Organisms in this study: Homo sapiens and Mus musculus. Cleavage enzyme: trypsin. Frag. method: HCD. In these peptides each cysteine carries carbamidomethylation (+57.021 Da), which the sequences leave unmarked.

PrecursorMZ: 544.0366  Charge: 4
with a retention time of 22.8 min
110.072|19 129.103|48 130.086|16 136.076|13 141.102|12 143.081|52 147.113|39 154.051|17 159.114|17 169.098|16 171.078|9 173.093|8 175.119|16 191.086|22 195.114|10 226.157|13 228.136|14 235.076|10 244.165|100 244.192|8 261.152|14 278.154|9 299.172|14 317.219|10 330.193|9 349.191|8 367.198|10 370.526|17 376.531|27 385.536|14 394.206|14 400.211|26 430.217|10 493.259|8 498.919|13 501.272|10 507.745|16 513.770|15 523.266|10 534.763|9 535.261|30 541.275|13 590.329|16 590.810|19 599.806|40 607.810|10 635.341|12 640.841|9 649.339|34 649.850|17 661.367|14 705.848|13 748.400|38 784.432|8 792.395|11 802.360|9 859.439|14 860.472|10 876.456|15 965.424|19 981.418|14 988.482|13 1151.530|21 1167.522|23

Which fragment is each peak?
y1 +K = 147.113 | y2 +M = 278.154 | y3 +A = 349.191 | y5 +LQ = 590.329 | y6 +A = 661.367 | y7 +S = 748.400 | y8 +Q = 876.456 | b9^2 = 513.770 | b10^3 +T = 376.531 | b11^2 +A = 599.806 | b11^3 = 400.211 | b12^2 +V = 649.339 | b15^2 +QSA = 792.395 | y1-H2O = 129.103 | y1-NH3 = 130.086 | y8-NH3 = 859.439 | y8-NH3^2 = 430.217 | b6-H2O^2 = 330.193 | b11-H2O^2 = 590.810 | b12-NH3^2 = 640.841 | AVQ internal = 299.172 | Imm-H = 110.072

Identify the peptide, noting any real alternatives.
1. RTPGKHPDHTAVQSALQAMK: almost certain, 99%

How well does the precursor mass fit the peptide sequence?
The calculated value is m/z 544.0378, and the resulting error is -2.3 ppm.

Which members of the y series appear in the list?
y1, y2, y3, y5, y6, y7 and y8.

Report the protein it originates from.
Phosphatidylinositol 3,4,5-trisphosphate-dependent Rac exchanger 1 protein (Prex1, Q69ZK0, Mus musculus), residues 207 to 226.